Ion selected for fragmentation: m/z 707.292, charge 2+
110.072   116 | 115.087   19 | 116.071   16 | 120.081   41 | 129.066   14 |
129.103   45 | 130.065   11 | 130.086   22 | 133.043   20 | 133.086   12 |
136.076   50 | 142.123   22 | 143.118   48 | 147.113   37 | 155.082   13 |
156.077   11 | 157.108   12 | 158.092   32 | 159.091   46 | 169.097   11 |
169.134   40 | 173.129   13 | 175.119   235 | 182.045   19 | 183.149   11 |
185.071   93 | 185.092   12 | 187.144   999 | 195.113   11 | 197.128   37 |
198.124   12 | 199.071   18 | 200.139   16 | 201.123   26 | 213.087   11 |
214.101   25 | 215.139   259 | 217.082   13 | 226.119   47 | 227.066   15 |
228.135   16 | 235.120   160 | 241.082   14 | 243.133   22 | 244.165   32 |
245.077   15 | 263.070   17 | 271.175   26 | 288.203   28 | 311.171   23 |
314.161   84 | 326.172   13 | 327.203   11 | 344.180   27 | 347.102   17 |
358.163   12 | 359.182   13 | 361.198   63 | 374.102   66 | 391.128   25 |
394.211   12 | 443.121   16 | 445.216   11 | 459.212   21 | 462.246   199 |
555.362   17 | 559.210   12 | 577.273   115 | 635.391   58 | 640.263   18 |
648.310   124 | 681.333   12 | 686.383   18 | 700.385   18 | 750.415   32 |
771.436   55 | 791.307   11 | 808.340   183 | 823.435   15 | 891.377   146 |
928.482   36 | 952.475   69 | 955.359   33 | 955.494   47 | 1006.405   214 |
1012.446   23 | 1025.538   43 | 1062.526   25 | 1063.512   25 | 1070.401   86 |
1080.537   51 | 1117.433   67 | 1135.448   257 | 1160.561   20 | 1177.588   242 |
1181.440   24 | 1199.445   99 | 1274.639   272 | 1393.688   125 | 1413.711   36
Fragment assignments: C(cam) immonium (133.043), y1-H2O (157.108), y1-NH3 (158.092), W immonium (159.091), y1 (175.119), a2 (187.144), b2-H2O (197.128), internal DT-H2O (199.071), b2 (215.139), internal DT (217.082), internal ED-H2O (227.066), internal LE (243.133), internal ED (245.077), internal DM[Oxidation] (263.070), b3-H2O (326.172), b3 (344.180), internal C[Carbamidomethyl]AD (347.102), internal LED (358.163), y2 (361.198), y3-NH3 (445.216), b4 (459.212), y3 (462.246), y4 (577.273), y5 (648.310), y6-NH3 (791.307), y6 (808.340), y7-CH4SO (891.377), y8-CH4SO (1006.405), y8 (1070.401), y9-CH4SO (1135.448), y9-H2O (1181.440), y9 (1199.445)
Likeliest peptide: TLEDM[Oxidation]C[Carbamidomethyl]ADTWR (0.99)
Monoisotopic mass: 1412.5701 Da
Explained intensity: 55%
Bonds covered: 9 of 10
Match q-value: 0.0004
Measured neutral mass: 1412.569 Da
Residues the ladder does not order: T1-L2

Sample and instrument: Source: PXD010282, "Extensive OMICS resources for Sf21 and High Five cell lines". The study's record names Spodoptera frugiperda and Trichoplusia ni. Sample conditions: strain: Sf21; material: cells; extract: tryptic peptides, high pH reversed-phase prefractionated; method: MaxQuant Andromeda peak list, HCD FTMS. Proteins were digested with trypsin. Fragment peaks have been charge-reduced to 1+ wherever their charge could be determined.